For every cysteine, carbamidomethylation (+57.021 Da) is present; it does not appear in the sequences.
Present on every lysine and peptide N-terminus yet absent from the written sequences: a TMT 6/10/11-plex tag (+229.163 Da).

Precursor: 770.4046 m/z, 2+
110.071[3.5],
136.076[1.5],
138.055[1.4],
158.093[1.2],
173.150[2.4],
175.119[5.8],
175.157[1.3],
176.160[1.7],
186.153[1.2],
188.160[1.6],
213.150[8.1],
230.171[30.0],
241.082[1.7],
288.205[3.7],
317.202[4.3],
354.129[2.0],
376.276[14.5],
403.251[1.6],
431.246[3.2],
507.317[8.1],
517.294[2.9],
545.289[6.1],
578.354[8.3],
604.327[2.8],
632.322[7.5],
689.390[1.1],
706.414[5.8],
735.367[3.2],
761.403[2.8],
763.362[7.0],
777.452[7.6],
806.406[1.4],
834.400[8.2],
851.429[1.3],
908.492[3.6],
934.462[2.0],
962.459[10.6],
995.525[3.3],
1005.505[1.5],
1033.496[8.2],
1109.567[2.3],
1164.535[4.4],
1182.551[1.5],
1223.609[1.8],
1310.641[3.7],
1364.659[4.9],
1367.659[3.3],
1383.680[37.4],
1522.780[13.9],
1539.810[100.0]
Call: SNNSMAQAMK (confident, 99%)
Molecular formula: C57[13C]8H112N16[15N]2O20S2
Calculated monoisotopic mass: 1538.7951 Da
Error: -0.3 ppm
Cleavages seen: 9 of 9
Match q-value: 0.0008
Organism: Homo sapiens
Neutral mass: 1538.795 Da
Order taken from the database: none
Annotated peaks:
whole tag 230.171
b1+ 317.202
y1+ 376.276
a2+ 403.251
b2+ 431.246
y2+ 507.317
a3+ 517.294
b3+ 545.289
y3+ 578.354
a4+ 604.327
b4+ 632.322
y4-NH3+ 689.390
y4+ 706.414
a5+ 735.367
p-H2O++ 761.403
b5+ 763.362
y5+ 777.452
a6+ 806.406
b6+ 834.400
y6+ 908.492
a7+ 934.462
b7+ 962.459
y7+ 995.525
a8+ 1005.505
b8+ 1033.496
y8+ 1109.567
b9+ 1164.535
y9+ 1223.609
p+ 1539.810

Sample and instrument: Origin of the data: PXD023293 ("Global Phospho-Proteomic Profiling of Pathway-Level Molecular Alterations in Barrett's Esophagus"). Sample species: Homo sapiens. The sample: material: esophageal biopsy; multiplexed: Barrett's esophagus, paired adjacent normal and non-Barrett's control biopsies. Protein cleavage by trypsin. The peptides were measured on Q Exactive HF-X. Fragment peaks have been charge-reduced to 1+ wherever their charge could be determined.